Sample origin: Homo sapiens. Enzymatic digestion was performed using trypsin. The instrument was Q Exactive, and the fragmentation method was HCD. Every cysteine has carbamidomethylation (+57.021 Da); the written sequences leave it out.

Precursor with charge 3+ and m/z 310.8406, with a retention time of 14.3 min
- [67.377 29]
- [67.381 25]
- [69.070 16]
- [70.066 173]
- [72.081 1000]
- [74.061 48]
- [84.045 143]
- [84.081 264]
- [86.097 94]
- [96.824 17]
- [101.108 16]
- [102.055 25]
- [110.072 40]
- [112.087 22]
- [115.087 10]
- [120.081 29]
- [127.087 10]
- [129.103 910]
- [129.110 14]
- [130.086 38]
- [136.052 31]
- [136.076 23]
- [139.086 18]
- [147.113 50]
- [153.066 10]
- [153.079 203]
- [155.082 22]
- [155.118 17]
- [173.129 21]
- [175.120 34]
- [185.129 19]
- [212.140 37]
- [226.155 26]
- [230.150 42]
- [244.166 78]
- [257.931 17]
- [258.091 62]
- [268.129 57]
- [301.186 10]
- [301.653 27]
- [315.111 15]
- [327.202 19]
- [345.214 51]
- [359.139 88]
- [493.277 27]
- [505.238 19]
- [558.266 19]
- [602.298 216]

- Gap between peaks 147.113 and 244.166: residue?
  With a residue mass of 97.053, proline (P) matches the gap of 97.053.

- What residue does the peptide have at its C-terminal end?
  Lysine (K)

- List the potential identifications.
  VTKPCTPK - 99%

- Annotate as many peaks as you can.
  70.066 is P immonium | 72.081 is V immonium | 74.061 is y(1)++ | 84.081 is K-NH3 immonium | 101.108 is K immonium | 129.103 is y(1)-H2O | 130.086 is y(1)-NH3 | 147.113 is y(1) | 173.129 is a(2) | 212.140 is internal TK-H2O | 226.155 is y(2)-H2O | 230.150 is internal TK | 244.166 is y(2) | 258.091 is internal PC | 301.653 is y(5)++ | 327.202 is y(3)-H2O | 345.214 is y(3) | 359.139 is internal PCT | 602.298 is y(5)

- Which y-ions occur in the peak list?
  y1, y2, y3 and y5.

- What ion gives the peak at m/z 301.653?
  m/z 301.653 represents y(5)++, namely the last 5 residues (PCTPK), charge 2+.